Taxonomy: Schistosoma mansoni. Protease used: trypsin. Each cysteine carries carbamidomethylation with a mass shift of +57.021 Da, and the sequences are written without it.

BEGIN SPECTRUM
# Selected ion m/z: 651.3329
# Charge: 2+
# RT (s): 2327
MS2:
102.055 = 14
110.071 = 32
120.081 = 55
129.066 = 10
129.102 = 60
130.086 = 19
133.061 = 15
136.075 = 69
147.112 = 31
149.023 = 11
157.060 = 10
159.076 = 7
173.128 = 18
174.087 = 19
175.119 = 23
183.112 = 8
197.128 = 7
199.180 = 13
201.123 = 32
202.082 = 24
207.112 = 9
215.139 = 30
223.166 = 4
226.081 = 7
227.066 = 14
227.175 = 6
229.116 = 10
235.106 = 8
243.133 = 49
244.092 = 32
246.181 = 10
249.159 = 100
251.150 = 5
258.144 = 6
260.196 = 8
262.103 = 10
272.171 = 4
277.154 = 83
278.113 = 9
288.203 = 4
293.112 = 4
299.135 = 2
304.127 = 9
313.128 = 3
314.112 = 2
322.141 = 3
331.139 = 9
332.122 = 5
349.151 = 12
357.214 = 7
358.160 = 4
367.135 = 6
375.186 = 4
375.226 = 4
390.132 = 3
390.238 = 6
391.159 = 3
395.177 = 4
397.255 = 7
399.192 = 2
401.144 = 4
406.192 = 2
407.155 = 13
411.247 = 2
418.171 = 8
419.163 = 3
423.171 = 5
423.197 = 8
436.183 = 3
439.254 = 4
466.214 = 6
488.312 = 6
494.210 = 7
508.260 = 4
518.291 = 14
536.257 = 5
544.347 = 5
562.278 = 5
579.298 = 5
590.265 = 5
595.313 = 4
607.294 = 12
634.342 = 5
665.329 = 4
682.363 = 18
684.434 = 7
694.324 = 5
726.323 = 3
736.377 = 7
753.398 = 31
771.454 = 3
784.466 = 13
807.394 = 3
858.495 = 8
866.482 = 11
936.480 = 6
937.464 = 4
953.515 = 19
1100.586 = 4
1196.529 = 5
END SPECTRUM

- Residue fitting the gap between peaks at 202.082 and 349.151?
  For a gap of 147.069, the match is phenylalanine (F), with residue mass 147.068.

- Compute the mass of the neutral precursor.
  1300.651 Da, found by subtracting 1.00728 from the m/z and multiplying the difference by 2.

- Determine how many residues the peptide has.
  A total of 12 residues.

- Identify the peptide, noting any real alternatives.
  NSFSIAGNNHLK, 99%

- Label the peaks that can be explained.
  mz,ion
147.112,y1 +K
260.196,y2 +L
397.255,y3 +H
682.363,y6 +GNN
753.398,y7 +A
866.482,y8 +I
953.515,y9 +S
1100.586,y10 +F
202.082,b2 +NS
349.151,b3 +F
436.183,b4 +S
129.102,y1-H2O
130.086,y1-NH3
665.329,y6-NH3
736.377,y7-NH3
936.480,y9-NH3
331.139,b3-H2O
332.122,b3-NH3
418.171,b4-H2O
174.087,a2
304.127,internal SFS-H2O
322.141,internal SFS
423.171,internal GNNH
110.071,imm(H)
120.081,imm(F)

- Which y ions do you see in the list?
  y1, y2, y3, y6, y7, y8, y9 and y10.

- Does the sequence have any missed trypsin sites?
  None.

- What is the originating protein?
  PDZ domain-containing protein (A0A3Q0KF90), residues 72 to 83.

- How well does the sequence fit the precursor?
  Taking 651.3335 as the calculated m/z, the error equals -0.9 ppm.